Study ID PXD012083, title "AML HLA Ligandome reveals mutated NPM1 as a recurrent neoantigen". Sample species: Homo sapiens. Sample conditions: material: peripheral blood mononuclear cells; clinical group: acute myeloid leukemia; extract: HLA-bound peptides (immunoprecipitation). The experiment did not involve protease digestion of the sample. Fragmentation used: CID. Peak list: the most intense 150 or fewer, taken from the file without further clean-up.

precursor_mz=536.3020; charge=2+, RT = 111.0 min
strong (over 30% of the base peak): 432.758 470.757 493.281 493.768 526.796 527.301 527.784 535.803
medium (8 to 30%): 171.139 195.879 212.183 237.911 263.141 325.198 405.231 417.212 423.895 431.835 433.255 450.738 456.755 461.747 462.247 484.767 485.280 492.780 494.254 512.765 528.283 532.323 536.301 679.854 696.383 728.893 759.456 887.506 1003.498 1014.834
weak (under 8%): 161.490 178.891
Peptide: SPQNLRLML (prob. 99%)
Modified residues: none
Chemical formula: C46H82N14O13S
Calculated mass: 1070.5906 Da
Error: -1.1 ppm
Explained intensity: 31%
Bond coverage: 7 of 8
Protein: Fibrocystin-L (PKHD1L1, Q86WI1)
Observed mass: 1070.589 Da
Annotated peaks: 263.141 y2+ | 405.231 b7++ | 461.747 b8-H2O++ | 462.247 b8-H2O++ isotope | 470.757 b8++ | 492.780 y8++ | 527.784 parent-NH3++ | 528.283 parent-NH3++ isotope | 532.323 y4+ | 536.301 parent++ | 696.383 b6+ | 759.456 y6+ | 887.506 y7+